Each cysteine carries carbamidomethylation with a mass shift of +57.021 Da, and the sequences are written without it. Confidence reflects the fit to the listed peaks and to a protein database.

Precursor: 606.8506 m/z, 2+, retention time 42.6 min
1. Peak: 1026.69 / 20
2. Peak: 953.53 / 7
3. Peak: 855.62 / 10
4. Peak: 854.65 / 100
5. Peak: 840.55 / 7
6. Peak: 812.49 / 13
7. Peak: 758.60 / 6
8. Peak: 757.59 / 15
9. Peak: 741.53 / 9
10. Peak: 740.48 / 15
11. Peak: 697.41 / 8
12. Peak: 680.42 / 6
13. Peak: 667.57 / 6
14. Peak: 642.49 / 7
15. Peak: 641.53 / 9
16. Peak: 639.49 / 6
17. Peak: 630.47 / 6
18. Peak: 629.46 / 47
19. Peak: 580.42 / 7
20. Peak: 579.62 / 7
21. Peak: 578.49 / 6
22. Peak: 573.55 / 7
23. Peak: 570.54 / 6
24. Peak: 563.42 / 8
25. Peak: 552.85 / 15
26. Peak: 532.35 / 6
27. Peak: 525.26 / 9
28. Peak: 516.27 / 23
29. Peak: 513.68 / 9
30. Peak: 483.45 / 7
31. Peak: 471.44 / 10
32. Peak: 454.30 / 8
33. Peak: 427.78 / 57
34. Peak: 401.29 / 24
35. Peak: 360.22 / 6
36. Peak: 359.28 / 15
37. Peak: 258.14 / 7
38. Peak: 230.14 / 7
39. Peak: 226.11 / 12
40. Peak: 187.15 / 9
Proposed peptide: SVGDPKIDLIR
Posterior probability: 0.99
PTMs: none | Chemical formula: C53H93N15O17 | Precursor error: -0.6 ppm | Explained intensity: 72% | Bonds covered: 7 of 10 | Neutral mass: 1211.687 Da | Order taken from the database: G3-D4, L9-R11
Marked peaks:
mz,ion
401.29,y3
516.27,y4
629.46,y5
757.59,y6
854.65,y7
427.78,y7(2+)
1026.69,y9
563.42,y10(2+)
187.15,b2
359.28,b4
697.41,b7
812.49,b8
740.48,y6-NH3
226.11,b3-H2O
680.42,b7-NH3
630.47,y5 13C
741.53,y6-NH3 13C
758.60,y6 13C
855.62,y7 13C

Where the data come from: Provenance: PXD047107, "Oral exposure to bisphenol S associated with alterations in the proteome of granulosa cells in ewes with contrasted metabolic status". The biological material was derived from Ovis aries. Sample conditions: strain: Ile-de-France; material: granulosa cells from preovulatory follicles; fraction: gel band 1. Protein cleavage by trypsin. Spectrometer: LTQ Orbitrap Velos. Fragment m/z values are accurate only to about 0.5.